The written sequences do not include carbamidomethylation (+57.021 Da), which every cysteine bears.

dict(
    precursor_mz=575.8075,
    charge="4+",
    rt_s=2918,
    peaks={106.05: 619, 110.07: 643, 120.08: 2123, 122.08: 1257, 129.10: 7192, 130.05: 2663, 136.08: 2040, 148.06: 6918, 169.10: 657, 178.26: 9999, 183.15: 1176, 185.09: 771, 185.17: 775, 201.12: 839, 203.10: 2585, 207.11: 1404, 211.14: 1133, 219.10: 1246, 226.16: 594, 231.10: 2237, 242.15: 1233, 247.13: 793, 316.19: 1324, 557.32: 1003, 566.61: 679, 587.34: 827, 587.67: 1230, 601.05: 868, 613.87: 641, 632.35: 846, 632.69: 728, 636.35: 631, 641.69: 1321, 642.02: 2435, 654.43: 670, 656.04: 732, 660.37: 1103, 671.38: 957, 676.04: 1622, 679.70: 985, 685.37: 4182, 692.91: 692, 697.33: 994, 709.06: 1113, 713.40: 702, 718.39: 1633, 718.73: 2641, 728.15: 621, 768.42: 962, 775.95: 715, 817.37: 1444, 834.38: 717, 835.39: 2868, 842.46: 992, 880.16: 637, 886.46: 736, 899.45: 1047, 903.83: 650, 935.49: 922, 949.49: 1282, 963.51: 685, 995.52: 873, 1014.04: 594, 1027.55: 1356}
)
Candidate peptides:
1. KKGNTLSRDLIDYVRYMVE - 99%
Calculated mass: 2299.1995 Da
Matched intensity: 41%
Bonds covered: 10 of 18
Source protein: Nucleolar protein 16 (NOP16, Q9Y3C1)
Residues: 106-124
Precursor neutral mass: 2299.201 Da
Order not fixed by the main ion series: G3-T5, L6-L10, Y13-V14
Peak identities: 129.10 [b2++], 130.05 [y1-H2O+], 136.08 [imm(Y)], 148.06 [y1+], 247.13 [y2+], 557.32 [b10++], 587.34 [b15+++], 587.67 [b15+++ M+1], 613.87 [b11++], 641.69 [b16+++], 642.02 [b16+++ M+1], 671.38 [b12++], 685.37 [b17+++], 697.33 [y5+], 718.39 [b18+++], 718.73 [b18+++ M+1], 886.46 [y14++], 1027.55 [b17++]

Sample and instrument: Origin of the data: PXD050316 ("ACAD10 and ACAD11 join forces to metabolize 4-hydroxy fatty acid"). Sample from Homo sapiens. Recorded for this sample: material: cell lysate affinity pull-down; extract: anti-HA pull-down. The peptides come from proteins digested with Glu-C. Measured on Orbitrap Fusion Lumos (HCD).